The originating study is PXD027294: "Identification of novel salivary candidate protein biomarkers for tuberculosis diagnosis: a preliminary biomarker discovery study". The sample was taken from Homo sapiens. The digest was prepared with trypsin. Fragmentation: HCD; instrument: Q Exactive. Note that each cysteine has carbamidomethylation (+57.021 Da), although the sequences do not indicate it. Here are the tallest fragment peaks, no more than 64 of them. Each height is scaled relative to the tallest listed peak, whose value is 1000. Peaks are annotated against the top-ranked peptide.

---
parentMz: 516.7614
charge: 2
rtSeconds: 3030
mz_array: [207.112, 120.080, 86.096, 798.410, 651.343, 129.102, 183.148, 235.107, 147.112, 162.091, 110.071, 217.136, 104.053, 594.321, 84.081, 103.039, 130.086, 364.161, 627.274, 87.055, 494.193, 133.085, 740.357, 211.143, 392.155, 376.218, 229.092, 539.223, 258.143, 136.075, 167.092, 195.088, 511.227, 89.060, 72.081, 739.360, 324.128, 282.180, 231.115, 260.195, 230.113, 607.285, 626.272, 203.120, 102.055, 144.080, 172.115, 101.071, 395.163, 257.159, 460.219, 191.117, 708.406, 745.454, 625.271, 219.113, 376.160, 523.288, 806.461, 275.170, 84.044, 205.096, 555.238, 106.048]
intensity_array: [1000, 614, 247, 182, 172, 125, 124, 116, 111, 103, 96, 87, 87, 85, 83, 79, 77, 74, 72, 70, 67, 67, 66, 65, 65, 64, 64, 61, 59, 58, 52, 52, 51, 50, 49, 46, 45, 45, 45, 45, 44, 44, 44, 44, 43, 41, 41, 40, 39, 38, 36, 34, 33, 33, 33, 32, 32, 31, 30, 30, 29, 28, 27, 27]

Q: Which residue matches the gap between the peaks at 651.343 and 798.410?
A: Taking the difference yields 147.067, in agreement with phenylalanine (F), residue mass 147.068.

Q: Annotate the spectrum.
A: 147.112 y1, 260.195 y2, 594.321 y5, 651.343 y6, 798.410 y7, 235.107 b2, 129.102 y1-18, 130.086 y1-17, 364.161 b3-18, 207.112 a2, 205.096 internal FG, 229.092 internal GGN, 376.160 internal FGGN, 392.155 internal GGNY, 84.081 K-17 immonium, 86.096 L/I immonium, 87.055 N immonium, 120.080 F immonium, 136.075 Y immonium

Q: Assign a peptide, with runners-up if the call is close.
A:
#1 SFFGGNYIK, probability 0.99